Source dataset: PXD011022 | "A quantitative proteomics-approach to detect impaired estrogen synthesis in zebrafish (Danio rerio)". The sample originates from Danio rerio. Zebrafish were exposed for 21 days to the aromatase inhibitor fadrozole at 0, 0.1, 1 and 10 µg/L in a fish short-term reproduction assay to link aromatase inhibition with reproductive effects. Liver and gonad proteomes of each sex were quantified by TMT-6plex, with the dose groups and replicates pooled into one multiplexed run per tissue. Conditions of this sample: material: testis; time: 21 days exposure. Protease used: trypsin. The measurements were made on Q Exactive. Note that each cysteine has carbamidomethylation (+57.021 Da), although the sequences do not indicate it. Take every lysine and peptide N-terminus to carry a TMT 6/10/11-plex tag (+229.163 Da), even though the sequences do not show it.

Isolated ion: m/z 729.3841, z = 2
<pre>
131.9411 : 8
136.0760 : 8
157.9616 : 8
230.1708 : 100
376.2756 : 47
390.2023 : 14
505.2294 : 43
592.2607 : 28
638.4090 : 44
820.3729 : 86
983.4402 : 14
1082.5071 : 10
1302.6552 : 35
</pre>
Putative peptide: DSMEQYVK
Certainty: favoured, 65%
Not ruled out: none
Neutral mass: 1456.754 Da
Assigned peaks:
136.08,imm. Y
230.17,cleaved tag
376.28,y(1)
638.41,y(3)
820.37,b(5)
983.44,b(6)
1082.51,b(7)